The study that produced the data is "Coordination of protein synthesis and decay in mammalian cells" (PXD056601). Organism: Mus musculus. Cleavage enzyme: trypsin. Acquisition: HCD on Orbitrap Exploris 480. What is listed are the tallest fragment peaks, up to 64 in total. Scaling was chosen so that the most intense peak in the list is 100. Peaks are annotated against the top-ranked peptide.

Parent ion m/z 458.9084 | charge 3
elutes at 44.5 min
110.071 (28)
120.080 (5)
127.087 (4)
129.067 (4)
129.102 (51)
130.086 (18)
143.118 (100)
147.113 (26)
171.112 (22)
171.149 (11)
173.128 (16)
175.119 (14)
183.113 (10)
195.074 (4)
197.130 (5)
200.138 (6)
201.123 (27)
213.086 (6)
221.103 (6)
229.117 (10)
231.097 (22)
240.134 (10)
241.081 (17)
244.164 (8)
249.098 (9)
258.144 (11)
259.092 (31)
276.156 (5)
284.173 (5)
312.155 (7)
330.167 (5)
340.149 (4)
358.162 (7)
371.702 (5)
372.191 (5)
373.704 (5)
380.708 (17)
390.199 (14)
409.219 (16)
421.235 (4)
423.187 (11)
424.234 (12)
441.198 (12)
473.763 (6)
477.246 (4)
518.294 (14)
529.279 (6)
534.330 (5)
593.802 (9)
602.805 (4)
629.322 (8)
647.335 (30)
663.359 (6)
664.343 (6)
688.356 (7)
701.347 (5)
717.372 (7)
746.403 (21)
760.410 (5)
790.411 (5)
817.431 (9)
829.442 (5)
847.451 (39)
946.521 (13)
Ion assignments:
- y1 +K, 147.113
- y2 +E, 276.156
- y3 +N, 390.199
- y4 +K, 518.294
- y5 +E, 647.335
- y6 +V, 746.403
- y6++, 373.704
- y7 +T, 847.451
- y7++, 424.234
- y8 +V, 946.521
- y8++, 473.763
- y10++ +EE, 602.805
- b2 +AV, 171.112
- y1-H2O, 129.102
- y1-NH3, 130.086
- y2-H2O, 258.144
- y3-H2O, 372.191
- y7-H2O, 829.442
- y9-H2O++, 529.279
- y10-H2O++, 593.802
- a2, 143.118
- internal-VT-CO, 173.128
- internal-VT-H2O, 183.113
- internal-VT, 201.123
- internal-VE, 229.117
- internal-EE-CO, 231.097
- internal-EE-H2O, 241.081
- internal-EE, 259.092
- internal-EVT-H2O, 312.155
- internal-EVT, 330.167
- internal-VEE-H2O, 340.149
- internal-VEE, 358.162
Match: AVEEVTVEKNEK [0.99]
Modified residues: none
Molecular formula: C58H99N15O23
Theoretical neutral mass: 1373.7038 Da
Error: -0.3 ppm
Cleavages seen: 9 of 11
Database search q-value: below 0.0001
Protein match: Tight junction protein 1 (Tjp1, P39447)
Organism: Mus musculus
Measured neutral mass: 1373.703 Da